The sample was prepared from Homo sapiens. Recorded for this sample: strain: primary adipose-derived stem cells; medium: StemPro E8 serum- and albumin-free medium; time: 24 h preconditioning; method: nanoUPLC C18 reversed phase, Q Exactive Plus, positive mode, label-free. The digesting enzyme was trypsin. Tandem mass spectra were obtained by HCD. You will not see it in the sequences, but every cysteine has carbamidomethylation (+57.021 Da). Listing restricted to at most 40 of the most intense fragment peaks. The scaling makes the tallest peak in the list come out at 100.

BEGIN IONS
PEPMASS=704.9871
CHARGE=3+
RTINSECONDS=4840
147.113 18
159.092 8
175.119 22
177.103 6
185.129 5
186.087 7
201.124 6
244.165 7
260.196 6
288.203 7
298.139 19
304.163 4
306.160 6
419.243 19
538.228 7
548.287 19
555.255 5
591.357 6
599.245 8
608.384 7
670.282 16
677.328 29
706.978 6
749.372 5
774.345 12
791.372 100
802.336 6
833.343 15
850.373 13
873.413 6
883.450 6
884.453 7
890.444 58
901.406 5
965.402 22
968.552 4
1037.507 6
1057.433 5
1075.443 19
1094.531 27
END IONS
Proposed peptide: APEAWDYGQGFVNEEMIR with an M+1 precursor
How sure: high
Modifications: none | Theoretical neutral mass: 2110.9418 Da | Cleavages seen: 13 of 17 | Source protein: NADH-cytochrome b5 reductase 3 (CYB5R3, P00387) | Protein positions: 242-259 | Taxon: Homo sapiens | Measured neutral mass: 2111.939 Da (M+1 peak)
Identified fragments: y1 +R (175.119) | y2 +I (288.203) | y3 +M (419.243) | y4 +E (548.287) | y5 +E (677.328) | y6 +N (791.372) | y7 +V (890.444) | y8 +F (1037.507) | y9 +G (1094.531) | b3 +APE (298.139) | b5 +AW (555.255) | b6 +D (670.282) | b7 +Y (833.343) | b10 +GQG (1075.443) | y6-NH3 (774.345) | y7-NH3 (873.413) | b10-H2O (1057.433) | internal GQ (186.087) | internal GFV (304.163) | internal PEAWD (599.245) | imm(W) (159.092)